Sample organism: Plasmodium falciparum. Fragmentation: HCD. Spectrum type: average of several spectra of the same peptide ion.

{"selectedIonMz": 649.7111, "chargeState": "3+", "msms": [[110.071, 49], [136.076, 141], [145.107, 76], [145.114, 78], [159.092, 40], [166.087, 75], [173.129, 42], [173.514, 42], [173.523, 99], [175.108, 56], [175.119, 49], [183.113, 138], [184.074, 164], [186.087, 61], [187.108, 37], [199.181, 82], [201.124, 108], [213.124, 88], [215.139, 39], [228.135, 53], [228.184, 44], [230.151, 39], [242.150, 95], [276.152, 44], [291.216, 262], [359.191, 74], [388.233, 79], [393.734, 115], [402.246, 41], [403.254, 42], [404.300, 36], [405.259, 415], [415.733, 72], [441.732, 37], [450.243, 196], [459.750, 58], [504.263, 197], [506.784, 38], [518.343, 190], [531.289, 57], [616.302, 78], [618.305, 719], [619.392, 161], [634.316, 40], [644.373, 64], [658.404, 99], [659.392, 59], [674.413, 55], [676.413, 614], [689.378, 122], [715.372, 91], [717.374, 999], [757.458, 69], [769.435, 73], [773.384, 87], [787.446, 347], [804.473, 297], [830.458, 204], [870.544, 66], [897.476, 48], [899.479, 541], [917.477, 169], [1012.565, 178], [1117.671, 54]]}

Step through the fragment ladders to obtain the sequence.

The 3+ precursor ion, m/z 649.7111, has neutral mass 1946.111 Da.

y ions, from the C-terminus, starting at water plus a proton (19.018):
y1 291.216: +272.198 = K(+144.10)
y2 405.259: +114.043 = N
y3 518.343: +113.084 = L/I
y4 619.392: +101.049 = T
y5 676.413: +57.021 = G
y6 804.473: +128.060 = Q
y ion 1117.671: +313.198 = an unassigned stretch
Gap between the last y ion and the whole peptide (MH+): 829.45 = an unassigned stretch

From a start of one proton (1.007), the b ions read from the N-terminal end:
b1 276.152: +275.145 = M with the terminal +144.10
b3 504.263: +228.111 = possibly D + L/I, or E + V, or M + P (order not shown)
b4 618.305: +114.042 = N
b5 717.374: +99.069 = V
b6 830.458: +113.084 = L/I

Combined: [iTRAQ4plex]-M(228.111 Da)NVL(313.198 Da)QGTLNK[iTRAQ4plex]. These steps give only the mass of each gap. Mass does not tell L from I, so L stands for either.

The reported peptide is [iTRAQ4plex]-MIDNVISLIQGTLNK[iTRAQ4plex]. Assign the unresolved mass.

228.111 Da is ID, whose residues add up to 228.111.
313.198 Da is SLI, whose residues add up to 313.200.
Calculated mass 1946.111 Da; observed 1946.111 Da.

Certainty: firm, 99%
Labelled peaks: 717.37 b5, 618.31 b4, 676.41 y5, 899.48 b7-H2O, 405.26 y2, 787.45 y6-NH3, 804.47 y6, 291.22 y1, 830.46 b6, 504.26 b3, 518.34 y3, 1012.57 b8-H2O, 619.39 y4, 183.11 internal-IS-H2O, 689.38 a5, 393.73 y6-H2O^2, 201.12 internal-IS, 658.40 y5-H2O, 242.15 internal-IQ, 388.23 y2-NH3, 145.11 cleaved tag, 186.09 internal-QG, 659.39 y5-NH3, 1117.67 y9, 228.14 internal-LN, 276.15 b1, 173.13 internal-IS-CO, 215.14 internal-TL